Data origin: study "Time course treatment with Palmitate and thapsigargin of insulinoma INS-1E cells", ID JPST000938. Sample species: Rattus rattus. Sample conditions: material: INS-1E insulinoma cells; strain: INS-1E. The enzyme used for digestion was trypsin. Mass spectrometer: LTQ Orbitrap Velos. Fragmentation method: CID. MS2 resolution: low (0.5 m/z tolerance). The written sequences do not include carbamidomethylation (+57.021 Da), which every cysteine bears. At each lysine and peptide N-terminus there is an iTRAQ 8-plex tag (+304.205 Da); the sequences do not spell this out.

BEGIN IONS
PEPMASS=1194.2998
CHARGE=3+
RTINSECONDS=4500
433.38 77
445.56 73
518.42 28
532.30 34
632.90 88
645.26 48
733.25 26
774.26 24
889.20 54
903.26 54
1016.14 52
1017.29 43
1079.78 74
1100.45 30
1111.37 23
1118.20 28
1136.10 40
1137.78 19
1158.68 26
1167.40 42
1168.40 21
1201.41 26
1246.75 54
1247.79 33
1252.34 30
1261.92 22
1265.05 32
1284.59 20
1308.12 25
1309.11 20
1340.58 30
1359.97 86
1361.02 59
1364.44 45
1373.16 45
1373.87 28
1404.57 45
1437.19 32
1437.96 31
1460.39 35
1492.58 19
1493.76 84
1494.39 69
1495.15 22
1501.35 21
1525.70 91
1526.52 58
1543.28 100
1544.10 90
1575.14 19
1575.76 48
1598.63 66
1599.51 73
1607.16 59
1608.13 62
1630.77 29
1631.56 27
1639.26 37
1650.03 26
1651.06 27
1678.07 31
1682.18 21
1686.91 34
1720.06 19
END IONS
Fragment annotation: y4 = 518.42 | b2 = 532.30 | y10 2+ = 632.90 | b3 = 645.26 | y6 = 733.25 | b4 = 774.26 | y7 = 889.20 | b5 = 903.26 | y19 2+ = 1111.37 | y24 2+ = 1404.57 | y26 2+ = 1525.70 | y27 2+ = 1575.14 | b26 2+ = 1630.77
Proposed sequence: QVLEELTELPVM(+15.99)VELASDFLDRNTPVFR
Confidence: secure
Other candidates: none
Mods: oxidation on M12
Calculated mass: 3579.8801 Da
Error: -0.7 ppm